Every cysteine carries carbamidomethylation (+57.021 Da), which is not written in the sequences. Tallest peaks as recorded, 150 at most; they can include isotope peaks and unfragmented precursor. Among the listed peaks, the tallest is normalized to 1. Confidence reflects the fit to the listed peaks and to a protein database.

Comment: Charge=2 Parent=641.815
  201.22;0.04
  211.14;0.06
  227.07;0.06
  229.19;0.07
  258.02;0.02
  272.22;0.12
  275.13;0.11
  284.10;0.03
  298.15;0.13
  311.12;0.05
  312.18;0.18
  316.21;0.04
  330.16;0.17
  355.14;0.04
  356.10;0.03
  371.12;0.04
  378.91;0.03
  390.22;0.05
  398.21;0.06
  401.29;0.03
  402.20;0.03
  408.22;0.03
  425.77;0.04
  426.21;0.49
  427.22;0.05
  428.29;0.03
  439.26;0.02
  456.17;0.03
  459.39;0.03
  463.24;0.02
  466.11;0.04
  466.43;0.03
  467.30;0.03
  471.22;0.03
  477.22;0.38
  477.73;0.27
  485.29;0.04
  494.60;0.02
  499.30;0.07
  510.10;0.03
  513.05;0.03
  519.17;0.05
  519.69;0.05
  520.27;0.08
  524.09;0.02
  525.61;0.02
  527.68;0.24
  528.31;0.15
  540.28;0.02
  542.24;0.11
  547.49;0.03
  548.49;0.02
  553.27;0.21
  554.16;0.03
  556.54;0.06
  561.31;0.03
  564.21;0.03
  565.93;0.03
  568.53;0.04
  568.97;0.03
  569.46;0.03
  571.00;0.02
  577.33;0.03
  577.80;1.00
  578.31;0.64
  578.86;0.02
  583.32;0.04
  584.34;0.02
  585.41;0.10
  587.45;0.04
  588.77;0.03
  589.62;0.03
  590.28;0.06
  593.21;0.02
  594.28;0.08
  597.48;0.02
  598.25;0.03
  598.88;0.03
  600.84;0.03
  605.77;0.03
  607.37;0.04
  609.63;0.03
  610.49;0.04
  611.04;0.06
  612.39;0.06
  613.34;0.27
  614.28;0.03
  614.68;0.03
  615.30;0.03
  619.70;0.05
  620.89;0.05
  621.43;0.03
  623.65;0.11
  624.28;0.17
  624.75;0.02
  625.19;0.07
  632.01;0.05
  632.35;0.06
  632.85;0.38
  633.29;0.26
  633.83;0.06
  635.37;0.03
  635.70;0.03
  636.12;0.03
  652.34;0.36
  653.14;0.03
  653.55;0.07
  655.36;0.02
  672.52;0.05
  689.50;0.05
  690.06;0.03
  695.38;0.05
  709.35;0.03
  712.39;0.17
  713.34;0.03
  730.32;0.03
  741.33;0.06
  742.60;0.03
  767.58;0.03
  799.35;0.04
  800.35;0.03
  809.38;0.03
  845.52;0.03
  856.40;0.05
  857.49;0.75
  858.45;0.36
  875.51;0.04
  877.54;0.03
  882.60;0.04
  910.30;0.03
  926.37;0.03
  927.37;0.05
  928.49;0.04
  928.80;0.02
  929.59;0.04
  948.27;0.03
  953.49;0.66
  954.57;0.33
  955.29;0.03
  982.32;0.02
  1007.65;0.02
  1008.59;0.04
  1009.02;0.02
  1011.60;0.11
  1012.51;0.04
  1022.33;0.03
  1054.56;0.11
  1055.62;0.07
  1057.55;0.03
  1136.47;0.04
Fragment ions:
211.14,b2-H2O
229.19,b2
275.13,y2
312.18,b3-H2O
330.16,b3
390.22,y3
477.22,y8++
527.68,y9++
553.27,y4
554.16,y4 isotope
613.34,b6-H2O
614.28,b6-H2O isotope
632.85,precursor-H2O++
652.34,y5
653.14,y5 isotope
712.39,b7-H2O
713.34,b7-H2O isotope
730.32,b7
856.40,y7
953.49,y8
954.57,y8 isotope
1054.56,y9
1055.62,y9 isotope
Rank 1: EVTPGFVYDQK [0.99]
Chemical formula: C59H87N13O19
Monoisotopic mass: 1281.6241 Da
Matched intensity: 31%
Backbone bonds with an ion: 7 of 10
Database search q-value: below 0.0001
Protein match: Dynein heavy chain (AB1Y20_007882, A0AB34IW81)
Protein positions: 1423-1433
Taxon: Prymnesium parvum

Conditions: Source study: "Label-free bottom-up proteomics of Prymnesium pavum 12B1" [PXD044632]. Source organism: Prymnesium parvum. Experimental condition: strain: 12B1; material: lyophilized cell pellet; extract: tryptic peptides (urea/SDS lysate). Proteolysis: trypsin. Spectra from Orbitrap Fusion, fragmentation method CID. Fragments were measured at unit resolution, so match them within 0.5 m/z.